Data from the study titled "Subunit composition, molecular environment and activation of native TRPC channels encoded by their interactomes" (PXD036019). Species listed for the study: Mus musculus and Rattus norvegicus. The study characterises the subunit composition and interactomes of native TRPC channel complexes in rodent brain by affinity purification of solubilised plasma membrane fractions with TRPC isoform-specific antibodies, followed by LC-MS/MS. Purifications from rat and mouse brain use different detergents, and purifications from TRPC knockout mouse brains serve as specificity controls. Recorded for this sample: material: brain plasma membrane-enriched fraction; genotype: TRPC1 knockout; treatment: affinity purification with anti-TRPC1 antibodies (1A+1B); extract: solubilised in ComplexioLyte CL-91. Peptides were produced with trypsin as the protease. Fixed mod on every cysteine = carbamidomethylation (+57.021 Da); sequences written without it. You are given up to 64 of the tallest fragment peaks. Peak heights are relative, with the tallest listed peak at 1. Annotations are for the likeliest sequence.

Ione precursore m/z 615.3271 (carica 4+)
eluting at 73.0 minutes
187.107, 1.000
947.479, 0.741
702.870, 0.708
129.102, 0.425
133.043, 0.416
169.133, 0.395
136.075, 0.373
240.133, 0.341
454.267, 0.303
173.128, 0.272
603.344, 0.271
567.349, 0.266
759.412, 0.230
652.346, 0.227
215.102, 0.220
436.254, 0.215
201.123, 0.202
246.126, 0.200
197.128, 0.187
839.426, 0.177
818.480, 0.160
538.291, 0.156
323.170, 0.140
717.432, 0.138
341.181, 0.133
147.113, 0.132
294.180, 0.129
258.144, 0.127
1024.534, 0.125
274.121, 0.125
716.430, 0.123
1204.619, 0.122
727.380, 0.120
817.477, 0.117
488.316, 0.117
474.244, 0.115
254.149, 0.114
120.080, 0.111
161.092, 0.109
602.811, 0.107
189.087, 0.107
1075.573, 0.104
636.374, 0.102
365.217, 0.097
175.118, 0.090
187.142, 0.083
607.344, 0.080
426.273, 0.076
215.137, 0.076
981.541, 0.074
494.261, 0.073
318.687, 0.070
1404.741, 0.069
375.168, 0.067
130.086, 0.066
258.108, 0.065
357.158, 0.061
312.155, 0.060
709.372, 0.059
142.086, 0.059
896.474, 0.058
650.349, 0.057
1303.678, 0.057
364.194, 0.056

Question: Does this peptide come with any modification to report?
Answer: No, none.

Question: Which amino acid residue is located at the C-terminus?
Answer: Lysine, i.e. K.

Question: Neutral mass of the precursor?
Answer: That works out to 2457.279 Da: (m/z − 1.00728) × 4.

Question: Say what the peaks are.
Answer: 147.113: y1 +K | 294.180: y2 +F | 365.217: y3 +A | 494.261: y4 +E | 607.344: y5 +I | 947.479: y8 +PQD | 474.244: y8++ | 1075.573: y9 +K | 538.291: y9++ | 1204.619: y10 +E | 602.811: y10++ | 1303.678: y11 +V | 652.346: y11++ | 1404.741: y12 +T | 702.870: y12++ | 759.412: y13++ +I | 839.426: y14++ +C | 1024.534: y18++ | 215.102: b2 +DV | 312.155: b3 +P | 129.102: y1-H2O | 130.086: y1-NH3 | 650.349: b7-H2O | 187.107: a2 | 169.133: int VP-CO | 173.128: int SI-CO | 187.142: int IT-CO | 197.128: int VP | 201.123: int SI | 215.137: int IT | 240.133: int EK-H2O | 246.126: int IC-CO | 254.149: int PVG | 258.144: int EK | 274.121: int IC | 341.181: int PVGS | 357.158: int CIT-H2O | 375.168: int CIT | 454.267: int VEKP | 567.349: int PVGSII | 120.080: immonium F | 133.043: immonium C(cam)

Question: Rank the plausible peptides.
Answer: {"DVPVGSIICITVEKPQDIEAFK": "99%"}

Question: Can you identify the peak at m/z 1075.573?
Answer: You are looking at y9 at m/z 1075.573, which corresponds to the last 9 residues (KPQDIEAFK), charge 1+.

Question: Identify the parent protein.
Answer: Dihydrolipoyllysine-residue acetyltransferase component of pyruvate dehydrogenase complex, mitochondrial (Dlat, Q8BMF4, Mus musculus), residues 155 to 176 (not unique: other genes encoding it, 1).

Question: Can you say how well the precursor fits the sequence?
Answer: We calculate m/z 615.3279, so the error is -1.3 ppm.